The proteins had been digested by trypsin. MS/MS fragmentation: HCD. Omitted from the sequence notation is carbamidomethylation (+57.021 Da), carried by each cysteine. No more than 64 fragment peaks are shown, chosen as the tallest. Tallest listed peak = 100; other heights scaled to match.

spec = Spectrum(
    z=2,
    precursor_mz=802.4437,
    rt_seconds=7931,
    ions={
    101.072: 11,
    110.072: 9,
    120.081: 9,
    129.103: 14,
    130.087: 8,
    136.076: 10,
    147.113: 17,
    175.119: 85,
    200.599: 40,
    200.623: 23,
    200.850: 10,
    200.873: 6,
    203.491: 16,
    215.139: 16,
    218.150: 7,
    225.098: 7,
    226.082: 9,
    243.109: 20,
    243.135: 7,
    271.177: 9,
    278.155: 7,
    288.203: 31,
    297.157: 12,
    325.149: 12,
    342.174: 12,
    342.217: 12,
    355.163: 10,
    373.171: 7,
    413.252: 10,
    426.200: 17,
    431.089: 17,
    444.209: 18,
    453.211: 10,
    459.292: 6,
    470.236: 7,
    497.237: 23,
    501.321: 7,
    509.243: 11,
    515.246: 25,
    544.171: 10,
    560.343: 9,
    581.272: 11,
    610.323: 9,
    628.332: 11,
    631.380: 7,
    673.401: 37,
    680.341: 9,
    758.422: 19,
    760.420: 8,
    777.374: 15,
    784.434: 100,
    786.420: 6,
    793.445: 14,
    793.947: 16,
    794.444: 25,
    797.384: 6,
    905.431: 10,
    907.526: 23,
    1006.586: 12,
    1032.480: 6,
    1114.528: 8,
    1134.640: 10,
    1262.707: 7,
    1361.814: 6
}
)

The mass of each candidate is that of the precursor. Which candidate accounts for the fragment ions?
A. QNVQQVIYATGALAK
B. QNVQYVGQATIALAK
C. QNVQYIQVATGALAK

QNVQQVIYATGALAK, labeled A. b and y ions that find a matching peak: 13 for A, 7 for B and 10 for C.

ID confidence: 0.99
Ion assignments:
y1+	147.11
y2+	218.15
y5+	459.29
y6+	560.34
y7+	631.38
y8+	794.44
y9+	907.53
y10+	1006.59
y11+	1134.64
y12+	1262.71
b2+	243.11
b3+	342.17
b4+	470.24
y1-H2O+	129.10
y1-NH3+	130.09
b2-H2O+	225.10
b2-NH3+	226.08
b3-NH3+	325.15
b4-NH3+	453.21
b5-NH3+	581.27
b6-NH3+	680.34
a1+	101.07
parent-H2O++	793.45
imm Y	136.08
parent-H2O++ M+1	793.95